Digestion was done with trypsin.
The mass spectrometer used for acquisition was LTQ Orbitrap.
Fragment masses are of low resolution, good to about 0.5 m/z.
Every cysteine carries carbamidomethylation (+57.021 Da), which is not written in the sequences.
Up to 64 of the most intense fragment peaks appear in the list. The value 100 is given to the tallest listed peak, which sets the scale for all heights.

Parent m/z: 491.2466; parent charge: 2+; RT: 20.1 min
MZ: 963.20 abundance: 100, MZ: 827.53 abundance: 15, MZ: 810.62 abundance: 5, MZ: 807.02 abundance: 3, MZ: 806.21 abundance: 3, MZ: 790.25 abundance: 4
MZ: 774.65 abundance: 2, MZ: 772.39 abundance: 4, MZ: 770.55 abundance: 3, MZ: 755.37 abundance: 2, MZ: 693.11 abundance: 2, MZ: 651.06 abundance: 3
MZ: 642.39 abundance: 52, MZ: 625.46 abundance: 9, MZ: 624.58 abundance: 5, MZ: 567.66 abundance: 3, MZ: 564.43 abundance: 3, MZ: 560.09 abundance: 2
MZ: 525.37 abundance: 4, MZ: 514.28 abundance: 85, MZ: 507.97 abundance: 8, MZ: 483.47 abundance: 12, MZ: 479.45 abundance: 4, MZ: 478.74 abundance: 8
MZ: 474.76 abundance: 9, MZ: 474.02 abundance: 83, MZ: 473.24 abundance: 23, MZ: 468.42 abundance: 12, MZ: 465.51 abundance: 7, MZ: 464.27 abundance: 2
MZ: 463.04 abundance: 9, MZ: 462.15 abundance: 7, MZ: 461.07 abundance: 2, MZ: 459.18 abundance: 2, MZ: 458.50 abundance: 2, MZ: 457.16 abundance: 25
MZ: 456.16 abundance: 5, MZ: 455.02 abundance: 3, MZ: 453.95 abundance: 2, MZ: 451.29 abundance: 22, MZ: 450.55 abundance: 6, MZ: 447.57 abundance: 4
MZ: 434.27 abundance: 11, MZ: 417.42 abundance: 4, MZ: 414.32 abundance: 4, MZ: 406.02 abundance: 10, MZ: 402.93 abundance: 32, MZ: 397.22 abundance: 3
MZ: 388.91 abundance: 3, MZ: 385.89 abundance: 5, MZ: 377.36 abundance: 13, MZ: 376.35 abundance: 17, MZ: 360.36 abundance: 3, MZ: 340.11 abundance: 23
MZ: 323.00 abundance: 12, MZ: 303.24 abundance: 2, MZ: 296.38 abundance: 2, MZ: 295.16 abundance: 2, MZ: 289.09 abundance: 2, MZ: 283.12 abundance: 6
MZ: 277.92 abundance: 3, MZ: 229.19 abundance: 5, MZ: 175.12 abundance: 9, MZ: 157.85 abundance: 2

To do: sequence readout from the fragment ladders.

The precursor is at m/z 491.2466, its charge is 2+, and its neutral mass is 980.479 Da.

Reading the y ions from the C-terminus, with water plus a proton (19.018) as the start:
y1 175.12: +156.10 = R
y2 303.24: +128.12 = K/Q
y3 360.36: +57.12 = G
y4 457.16: +96.80 = P
y5 514.28: +57.12 = G
y6 642.39: +128.11 = K/Q
y8 827.53: +185.14 = a gap that could be A + N, or G + K/Q
Interval from the last y ion to the full peptide (MH+): 153.96 = a gap that could be G + P

The b ladder begins at 1.007 (a proton) and is read from the N-terminus:
b 340.11: +339.10 = a gap that this step does not resolve
b 468.42: +128.31 = K/Q
b 525.37: +56.95 = G

These steps get as far as [153.96][185.14](K/Q)GPG(K/Q)R, leaving the gaps open.

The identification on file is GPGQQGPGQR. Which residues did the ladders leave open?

Gap 153.96 -> GP (154.074)
Gap 185.14 -> GQ (185.080)
Whole peptide: calculated 980.479 Da, measured 980.479.

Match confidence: 99%
Annotated peaks: y1 175.12, y2 303.24, y3 360.36, y4 457.16, y5 514.28, y6 642.39, y8 827.53, y9 2+ 463.04, b4 340.11, b5 468.42, b6 525.37, y6-NH3 625.46, b4-NH3 323.00, b5-NH3 451.29